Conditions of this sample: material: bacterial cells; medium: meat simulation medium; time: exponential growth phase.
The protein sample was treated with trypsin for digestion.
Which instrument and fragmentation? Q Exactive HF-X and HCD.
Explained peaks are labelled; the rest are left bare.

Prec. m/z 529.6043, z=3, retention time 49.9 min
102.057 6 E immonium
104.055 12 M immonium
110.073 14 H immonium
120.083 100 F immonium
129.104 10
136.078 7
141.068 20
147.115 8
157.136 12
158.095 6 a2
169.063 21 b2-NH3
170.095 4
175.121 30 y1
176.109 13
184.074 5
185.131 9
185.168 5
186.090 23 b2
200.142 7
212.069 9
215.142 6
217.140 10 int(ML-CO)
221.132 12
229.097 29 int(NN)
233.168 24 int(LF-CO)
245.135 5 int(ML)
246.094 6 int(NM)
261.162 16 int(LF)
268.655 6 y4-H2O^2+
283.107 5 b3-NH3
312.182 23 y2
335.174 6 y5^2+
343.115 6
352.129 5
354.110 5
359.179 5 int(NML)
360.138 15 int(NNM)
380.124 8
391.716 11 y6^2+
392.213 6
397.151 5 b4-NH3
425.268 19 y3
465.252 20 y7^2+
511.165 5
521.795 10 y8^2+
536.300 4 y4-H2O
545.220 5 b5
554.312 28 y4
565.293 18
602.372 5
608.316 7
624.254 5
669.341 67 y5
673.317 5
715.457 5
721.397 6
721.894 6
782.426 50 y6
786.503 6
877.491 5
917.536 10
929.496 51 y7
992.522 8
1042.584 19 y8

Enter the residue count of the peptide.
The peptide has 13 residues.

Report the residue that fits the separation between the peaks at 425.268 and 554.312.
Observed difference: 129.044. Matching residue: glutamate (E). Residue mass: 129.043.

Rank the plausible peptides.
ANNNMLFLDEIHR
Match confidence: high, 99%

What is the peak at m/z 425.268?
That's y3 at m/z 425.268, in other words the last 3 residues (IHR), charge 1+.

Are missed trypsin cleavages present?
No missed cleavages.